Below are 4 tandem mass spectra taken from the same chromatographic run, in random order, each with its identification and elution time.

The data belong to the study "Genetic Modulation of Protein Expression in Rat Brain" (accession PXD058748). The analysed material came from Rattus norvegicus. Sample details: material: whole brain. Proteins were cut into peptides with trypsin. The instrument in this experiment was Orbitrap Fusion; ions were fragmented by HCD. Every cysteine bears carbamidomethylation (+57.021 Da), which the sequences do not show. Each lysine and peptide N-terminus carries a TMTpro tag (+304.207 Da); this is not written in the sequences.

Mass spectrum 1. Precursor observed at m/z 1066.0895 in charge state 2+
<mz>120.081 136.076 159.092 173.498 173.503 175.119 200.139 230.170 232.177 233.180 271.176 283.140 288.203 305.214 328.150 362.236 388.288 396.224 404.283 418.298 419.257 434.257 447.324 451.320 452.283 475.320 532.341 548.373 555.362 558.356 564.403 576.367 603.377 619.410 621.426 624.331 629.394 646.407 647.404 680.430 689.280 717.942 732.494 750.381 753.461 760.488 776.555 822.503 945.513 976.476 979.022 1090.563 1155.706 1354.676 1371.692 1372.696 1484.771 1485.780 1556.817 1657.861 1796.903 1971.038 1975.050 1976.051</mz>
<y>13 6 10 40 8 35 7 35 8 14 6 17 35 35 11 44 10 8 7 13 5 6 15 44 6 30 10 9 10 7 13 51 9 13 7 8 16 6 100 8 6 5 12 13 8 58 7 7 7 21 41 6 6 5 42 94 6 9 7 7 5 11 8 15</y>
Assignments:
175.12  y1
288.20  y2
750.38  y6
976.48  y8
1371.69  y12
1484.77  y13
362.24  b1
475.32  b2
576.37  b3
647.40  b4
760.49  b5
1155.71  b9
271.18  y2-NH3
1354.68  y12-NH3
558.36  b3-H2O
629.39  b4-H2O
447.32  a2
548.37  a3
619.41  a4
732.49  a5
283.14  internal PAN
328.15  internal PET
396.22  internal IPAN
689.28  internal PETMTE
305.21  cleaved tag
1485.78  y13 iso1
Ranking: {"GLTAIPANLPETMTEIR": "very strong"}
RT: 92.0 min

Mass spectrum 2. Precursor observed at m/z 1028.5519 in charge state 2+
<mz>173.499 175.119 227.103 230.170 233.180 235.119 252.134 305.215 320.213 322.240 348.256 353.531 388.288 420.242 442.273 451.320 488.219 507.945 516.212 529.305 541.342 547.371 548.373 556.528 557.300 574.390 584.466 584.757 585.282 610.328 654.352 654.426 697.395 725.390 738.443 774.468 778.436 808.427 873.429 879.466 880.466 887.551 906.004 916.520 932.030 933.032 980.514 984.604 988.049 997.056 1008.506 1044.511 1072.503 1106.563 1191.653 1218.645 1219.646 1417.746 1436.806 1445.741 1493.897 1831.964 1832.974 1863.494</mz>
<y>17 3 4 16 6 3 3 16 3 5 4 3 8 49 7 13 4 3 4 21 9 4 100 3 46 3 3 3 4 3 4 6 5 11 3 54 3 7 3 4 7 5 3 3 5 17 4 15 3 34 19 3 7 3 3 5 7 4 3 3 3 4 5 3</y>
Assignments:
451.32  y1
548.37  y2
774.47  y4
887.55  y5
984.60  y6
420.24  b1
557.30  b2
654.35  b3
725.39  b4
1072.50  b7
585.28  b8(2+)
808.43  b5-CH4SO
879.47  b6-CH4SO
1008.51  b7-CH4SO
1218.65  b9-CH4SO
529.31  a2
697.40  a4
1044.51  a7
227.10  internal EP
235.12  internal HP
516.21  internal PAM(ox)AE
305.22  cleaved tag
1219.65  b9-CH4SO iso1
Ranking: {"DHPAM(ox)AEPLPEPK": "very strong"}
RT: 32.3 min

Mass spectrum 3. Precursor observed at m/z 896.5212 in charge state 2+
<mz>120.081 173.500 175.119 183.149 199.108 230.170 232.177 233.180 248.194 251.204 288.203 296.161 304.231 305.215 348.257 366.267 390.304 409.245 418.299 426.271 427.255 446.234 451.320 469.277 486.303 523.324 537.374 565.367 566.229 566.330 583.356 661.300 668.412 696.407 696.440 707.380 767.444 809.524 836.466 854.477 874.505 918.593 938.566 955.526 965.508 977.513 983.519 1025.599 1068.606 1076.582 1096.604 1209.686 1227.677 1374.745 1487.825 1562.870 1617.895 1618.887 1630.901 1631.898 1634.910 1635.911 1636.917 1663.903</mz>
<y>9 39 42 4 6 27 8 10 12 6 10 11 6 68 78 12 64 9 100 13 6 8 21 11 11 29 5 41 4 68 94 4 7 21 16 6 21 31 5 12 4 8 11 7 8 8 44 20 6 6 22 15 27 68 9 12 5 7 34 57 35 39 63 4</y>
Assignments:
175.12  y1
288.20  y2
486.30  y4
583.36  y5
696.44  y6
809.52  y7
938.57  y8
1025.60  y9
1227.68  y11
1374.75  y12
418.30  b1
565.37  b2
696.41  b3
767.44  b4
854.48  b5
983.52  b6
1096.60  b7
1209.69  b8
469.28  y4-NH3
566.33  y5-NH3
836.47  b5-H2O
965.51  b6-H2O
390.30  a1
537.37  a2
668.41  a3
955.53  a6
1068.61  a7
199.11  internal PT
296.16  internal PPT
409.25  internal LPPT
120.08  immonium F
305.22  cleaved tag
Ranking: {"IFMASEILPPTLR": "very strong"}
RT: 96.2 min

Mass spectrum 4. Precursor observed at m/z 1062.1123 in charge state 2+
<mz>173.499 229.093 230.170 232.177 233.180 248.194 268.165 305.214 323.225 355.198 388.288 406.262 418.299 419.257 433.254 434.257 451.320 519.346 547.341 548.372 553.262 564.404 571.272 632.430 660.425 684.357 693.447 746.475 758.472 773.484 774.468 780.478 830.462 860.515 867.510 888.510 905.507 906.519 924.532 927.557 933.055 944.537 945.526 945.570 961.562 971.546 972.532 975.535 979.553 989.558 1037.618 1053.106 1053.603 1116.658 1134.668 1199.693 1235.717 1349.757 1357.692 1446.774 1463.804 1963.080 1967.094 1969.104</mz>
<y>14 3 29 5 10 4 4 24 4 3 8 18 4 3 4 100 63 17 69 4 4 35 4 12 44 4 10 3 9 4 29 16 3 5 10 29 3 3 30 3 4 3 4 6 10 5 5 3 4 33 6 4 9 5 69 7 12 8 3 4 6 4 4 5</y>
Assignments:
451.32  y1
564.40  y2
693.45  y3
780.48  y4
867.51  y5
924.53  y6
1037.62  y7
1134.67  y8
1235.72  y9
1349.76  y10
1463.80  y11
434.26  b1
547.34  b2
660.43  b3
774.47  b4
888.51  b5
989.56  b6
1199.69  b8
906.52  y6-H2O
1116.66  y8-H2O
1446.77  y11-NH3
971.55  b6-H2O
972.53  b6-NH3
406.26  a1
519.35  a2
632.43  a3
746.48  a4
860.52  a5
961.56  a6
1053.11  prec-H2O(2+)
1053.60  prec-NH3(2+)
229.09  internal NN
268.17  internal PLG
355.20  internal PLGS
571.27  internal PLGSSE
305.21  cleaved tag
Ranking: {"EIINNTPLGSSELK": "very strong"}
RT: 72.4 min